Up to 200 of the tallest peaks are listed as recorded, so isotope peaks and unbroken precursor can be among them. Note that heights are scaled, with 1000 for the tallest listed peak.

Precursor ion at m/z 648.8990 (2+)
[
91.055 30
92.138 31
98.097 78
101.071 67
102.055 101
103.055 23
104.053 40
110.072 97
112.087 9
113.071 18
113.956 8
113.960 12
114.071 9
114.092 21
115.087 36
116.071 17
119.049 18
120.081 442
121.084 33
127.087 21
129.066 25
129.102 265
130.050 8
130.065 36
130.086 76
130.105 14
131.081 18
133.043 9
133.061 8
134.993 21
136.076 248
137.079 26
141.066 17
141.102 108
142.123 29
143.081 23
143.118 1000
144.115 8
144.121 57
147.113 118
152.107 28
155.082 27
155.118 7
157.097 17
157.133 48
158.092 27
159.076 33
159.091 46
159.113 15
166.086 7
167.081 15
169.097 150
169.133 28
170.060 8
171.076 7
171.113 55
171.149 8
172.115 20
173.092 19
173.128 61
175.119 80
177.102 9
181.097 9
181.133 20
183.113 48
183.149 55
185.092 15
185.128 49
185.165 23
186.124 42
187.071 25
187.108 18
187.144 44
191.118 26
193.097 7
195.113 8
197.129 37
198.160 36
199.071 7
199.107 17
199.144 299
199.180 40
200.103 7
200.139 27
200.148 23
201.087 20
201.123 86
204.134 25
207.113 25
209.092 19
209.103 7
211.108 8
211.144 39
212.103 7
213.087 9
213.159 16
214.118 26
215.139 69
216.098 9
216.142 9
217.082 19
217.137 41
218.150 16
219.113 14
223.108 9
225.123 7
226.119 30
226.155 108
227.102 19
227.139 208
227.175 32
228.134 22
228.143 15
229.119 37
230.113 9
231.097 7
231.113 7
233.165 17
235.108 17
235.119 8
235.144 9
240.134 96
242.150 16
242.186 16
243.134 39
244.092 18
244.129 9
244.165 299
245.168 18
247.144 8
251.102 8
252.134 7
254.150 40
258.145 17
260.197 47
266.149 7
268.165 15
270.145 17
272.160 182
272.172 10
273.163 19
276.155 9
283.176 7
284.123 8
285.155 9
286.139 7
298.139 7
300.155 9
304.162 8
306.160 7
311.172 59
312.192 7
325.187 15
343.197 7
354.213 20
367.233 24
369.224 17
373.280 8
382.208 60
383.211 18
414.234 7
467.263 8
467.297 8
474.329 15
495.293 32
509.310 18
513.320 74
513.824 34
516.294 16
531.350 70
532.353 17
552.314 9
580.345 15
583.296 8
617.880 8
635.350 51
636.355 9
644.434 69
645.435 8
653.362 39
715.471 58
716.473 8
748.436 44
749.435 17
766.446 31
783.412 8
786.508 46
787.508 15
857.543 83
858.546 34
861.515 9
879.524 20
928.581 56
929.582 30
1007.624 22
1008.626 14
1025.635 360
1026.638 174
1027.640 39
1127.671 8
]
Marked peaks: y1 +K = 147.113, y2 +L = 260.197, y3 +L = 373.280, y4 +T = 474.329, y5 +G = 531.350, y6 +L = 644.434, y7 +A = 715.471, y8 +A = 786.508, y9 +A = 857.543, y10 +A = 928.581, y11 +P = 1025.635, y11(2+) = 513.320, b1 +[Carbamidomethyl]-I = 171.113, b2 +T = 272.160, b7 = 653.362, b8 +L = 766.446, y1-18 = 129.102, y1-17 = 130.086, y2-18 = 242.186, y11-18 = 1007.624, b2-18 = 254.150, b7-18 = 635.350, b8-18 = 748.436, a1 = 143.118, a2 = 244.165, int(AAA) = 214.118, int(PAA) = 240.134, int(ALG) = 242.150, int(TPA-18) = 252.134, int(TPA) = 270.145, int(AAAA) = 285.155, int(PAAA) = 311.172, int(ALGT) = 343.197, int(PAAAA) = 382.208, int(PAAAAL) = 495.293, a1 iso1 = 144.121, a2 iso1 = 245.168, b2 iso1 = 273.163, int(PAAAA) iso1 = 383.211, y11(2+) iso1 = 513.824, y5 iso1 = 532.353, b7-18 iso1 = 636.355, y6 iso1 = 645.435, y7 iso1 = 716.473, b8-18 iso1 = 749.435, y8 iso1 = 787.508, y9 iso1 = 858.546, y10 iso1 = 929.582, y11-18 iso1 = 1008.626, y11 iso1 = 1026.638, y11 iso2 = 1027.640
Assignment: [Carbamidomethyl]-ITPAAAALGTLLK 75%

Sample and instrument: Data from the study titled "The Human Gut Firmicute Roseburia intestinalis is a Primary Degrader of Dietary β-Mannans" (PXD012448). Source organism: Roseburia intestinalis L1-82. Mid-exponential cultures; bead-beating lysis, TCA precipitation, SDS-PAGE cut into five slices, in-gel tryptic digestion, C18 ZipTip desalting; nanoLC-MS/MS on Q Exactive; MaxQuant label-free quantification. The digestion used trypsin. Measured on Q Exactive (HCD).